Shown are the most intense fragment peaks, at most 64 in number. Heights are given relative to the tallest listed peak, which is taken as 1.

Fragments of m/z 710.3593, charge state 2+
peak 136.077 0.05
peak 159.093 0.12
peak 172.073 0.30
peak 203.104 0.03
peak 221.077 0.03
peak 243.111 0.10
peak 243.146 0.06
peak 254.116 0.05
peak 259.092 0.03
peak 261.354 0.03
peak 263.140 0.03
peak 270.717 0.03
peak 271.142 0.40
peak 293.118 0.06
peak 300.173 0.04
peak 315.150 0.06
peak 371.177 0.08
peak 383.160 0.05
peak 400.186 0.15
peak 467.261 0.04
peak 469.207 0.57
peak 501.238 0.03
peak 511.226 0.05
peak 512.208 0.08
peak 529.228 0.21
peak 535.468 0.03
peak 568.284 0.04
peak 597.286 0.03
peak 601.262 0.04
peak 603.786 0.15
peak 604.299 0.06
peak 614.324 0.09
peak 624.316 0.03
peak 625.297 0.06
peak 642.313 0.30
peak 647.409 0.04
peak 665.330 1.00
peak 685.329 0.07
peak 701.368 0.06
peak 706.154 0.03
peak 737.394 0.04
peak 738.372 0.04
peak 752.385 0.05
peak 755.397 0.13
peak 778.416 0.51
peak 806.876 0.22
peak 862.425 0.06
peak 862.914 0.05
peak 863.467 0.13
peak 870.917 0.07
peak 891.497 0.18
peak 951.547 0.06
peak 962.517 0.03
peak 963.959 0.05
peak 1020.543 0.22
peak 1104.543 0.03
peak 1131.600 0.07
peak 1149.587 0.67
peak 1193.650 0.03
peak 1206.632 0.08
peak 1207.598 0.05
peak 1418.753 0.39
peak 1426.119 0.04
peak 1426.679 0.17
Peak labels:
  243.11 y(2) +HS
  469.21 y(4) +PE
  665.33 y(6) +PV
  778.42 y(7) +L
  891.50 y(8) +I
  1020.54 y(9) +E
  1149.59 y(10) +E
  172.07 b(2) +NG
  271.14 b(3) +V
  400.19 b(4) +E
  529.23 b(5) +E
  642.31 b(6) +I
  755.40 b(7) +L
  254.12 b(3)-NH3
  383.16 b(4)-NH3
  737.39 b(7)-H2O
  738.37 b(7)-NH3
  243.15 a(3)
  259.09 int. EE
Best match: NGVEEILPVPEHS
Posterior probability: 99%
PTMs: none
Chemical formula: C62H98N16O22
Monoisotopic mass: 1418.7042 Da
Explained intensity: 62%
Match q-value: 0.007
Order not shown by the fragments: N1-G2, P8-V9, P10-E11, H12-S13

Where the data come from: The biological material was derived from Diplonema papillatum. Experimental condition: strain: ATCC 50162; material: cells; medium: ocean salt medium with 1% horse serum and 0.04% yeast extract; time: late exponential phase. The proteins had been digested by trypsin. The mass spectrometer was LTQ Orbitrap Elite. Fragment m/z values are singly charged equivalents where a charge could be assigned, and as recorded otherwise.